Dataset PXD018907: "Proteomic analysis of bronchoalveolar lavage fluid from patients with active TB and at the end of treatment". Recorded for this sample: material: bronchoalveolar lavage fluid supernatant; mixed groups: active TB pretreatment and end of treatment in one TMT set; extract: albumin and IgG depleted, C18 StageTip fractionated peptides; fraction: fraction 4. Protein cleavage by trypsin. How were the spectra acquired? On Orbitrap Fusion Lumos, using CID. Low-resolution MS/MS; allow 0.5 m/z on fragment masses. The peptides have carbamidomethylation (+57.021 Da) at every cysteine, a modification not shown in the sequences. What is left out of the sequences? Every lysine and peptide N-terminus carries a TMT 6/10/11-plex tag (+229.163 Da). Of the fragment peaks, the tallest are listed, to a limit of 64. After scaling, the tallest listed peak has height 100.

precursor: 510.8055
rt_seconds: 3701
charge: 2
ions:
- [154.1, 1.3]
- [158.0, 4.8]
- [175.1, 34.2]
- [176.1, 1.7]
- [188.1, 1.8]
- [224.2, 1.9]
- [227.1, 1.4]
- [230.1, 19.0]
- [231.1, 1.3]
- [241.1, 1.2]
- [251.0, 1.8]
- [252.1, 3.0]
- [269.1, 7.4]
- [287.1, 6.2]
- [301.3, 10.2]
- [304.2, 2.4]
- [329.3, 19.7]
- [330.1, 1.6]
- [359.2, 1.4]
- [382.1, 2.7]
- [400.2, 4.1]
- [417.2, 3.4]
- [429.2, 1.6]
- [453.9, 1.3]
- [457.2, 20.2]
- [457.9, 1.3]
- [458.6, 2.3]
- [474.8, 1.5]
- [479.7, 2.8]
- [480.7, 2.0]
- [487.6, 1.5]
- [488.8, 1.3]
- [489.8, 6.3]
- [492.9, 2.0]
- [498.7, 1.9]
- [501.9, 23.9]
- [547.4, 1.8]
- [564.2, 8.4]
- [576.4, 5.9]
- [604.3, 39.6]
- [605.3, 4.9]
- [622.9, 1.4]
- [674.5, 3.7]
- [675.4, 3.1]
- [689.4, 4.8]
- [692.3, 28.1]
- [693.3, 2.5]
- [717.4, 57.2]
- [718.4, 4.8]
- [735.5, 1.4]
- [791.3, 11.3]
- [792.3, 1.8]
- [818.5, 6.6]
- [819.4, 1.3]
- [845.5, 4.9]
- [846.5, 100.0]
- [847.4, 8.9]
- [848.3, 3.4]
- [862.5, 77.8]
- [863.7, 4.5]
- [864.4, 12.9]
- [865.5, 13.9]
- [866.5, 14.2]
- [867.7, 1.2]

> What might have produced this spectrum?
1) GAVFLER (95%)

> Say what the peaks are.
mz,ion
846.5,b6
717.4,b5
604.3,b4
175.1,y1
501.9,parent-H2O²⁺
457.2,b3
847.4,b6 iso1
564.2,y4
818.5,a6
576.4,a4
605.3,b4 iso1
718.4,b5 iso1
158.0,y1-NH3
689.4,a5
400.2,y3-NH3
417.2,y3
304.2,y2

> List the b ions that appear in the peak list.
b3, b4, b5 and b6.

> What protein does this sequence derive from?
Complement C2 (C2, P06681), residues 681 to 687.

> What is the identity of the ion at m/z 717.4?
m/z 717.4 is identified as b5, representing the first 5 residues (GAVFL), charge 1+.

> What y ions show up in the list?
y1, y2, y3 and y4.